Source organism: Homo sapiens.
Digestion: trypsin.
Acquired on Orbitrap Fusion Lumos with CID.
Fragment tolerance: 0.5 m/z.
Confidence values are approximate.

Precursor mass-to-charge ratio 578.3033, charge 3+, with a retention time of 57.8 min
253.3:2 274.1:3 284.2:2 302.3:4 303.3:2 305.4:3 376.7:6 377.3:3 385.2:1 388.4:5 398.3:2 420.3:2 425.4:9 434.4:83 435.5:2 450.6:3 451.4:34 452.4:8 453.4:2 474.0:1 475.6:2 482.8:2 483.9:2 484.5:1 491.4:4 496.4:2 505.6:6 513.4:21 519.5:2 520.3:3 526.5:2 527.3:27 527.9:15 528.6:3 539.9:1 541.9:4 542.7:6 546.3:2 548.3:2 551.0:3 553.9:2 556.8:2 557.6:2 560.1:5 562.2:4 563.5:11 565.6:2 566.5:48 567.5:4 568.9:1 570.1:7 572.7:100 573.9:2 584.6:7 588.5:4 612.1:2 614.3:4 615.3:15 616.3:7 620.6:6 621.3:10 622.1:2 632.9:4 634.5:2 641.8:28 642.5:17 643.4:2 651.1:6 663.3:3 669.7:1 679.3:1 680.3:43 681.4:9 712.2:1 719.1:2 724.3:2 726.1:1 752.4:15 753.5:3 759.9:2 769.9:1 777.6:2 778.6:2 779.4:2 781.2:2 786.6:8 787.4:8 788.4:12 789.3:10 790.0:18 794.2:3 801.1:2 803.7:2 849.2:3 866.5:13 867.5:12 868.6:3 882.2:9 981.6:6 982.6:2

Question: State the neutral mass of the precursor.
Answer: It comes to 1731.888 Da, via (m/z − 1.00728) × 3.

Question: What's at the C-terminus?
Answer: K = lysine.

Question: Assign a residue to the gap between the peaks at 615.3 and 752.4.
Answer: The residue matching the gap of 137.1 is histidine (H), residue mass 137.1.

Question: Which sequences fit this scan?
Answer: {"[TMTpro]-FYHDWNDK[TMTpro]": "firm, 99%"}

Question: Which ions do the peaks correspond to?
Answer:
451.4 y1
566.5 y2
680.3 y3
866.5 y4
981.6 y5
491.4 y5^2
615.3 b2
752.4 b3
434.4 b4^2
527.3 b5^2
425.4 b4-H2O^2 or y4-NH3^2
641.8 b7^2 or y7^2
572.7 precursor-H2O^3
567.5 y2 isotope
616.3 b2 isotope
681.4 y3 isotope
753.5 b3 isotope
982.6 y5 isotope

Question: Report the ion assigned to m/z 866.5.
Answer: m/z 866.5 is identified as y4, representing the last 4 residues (WNDK), charge 1+.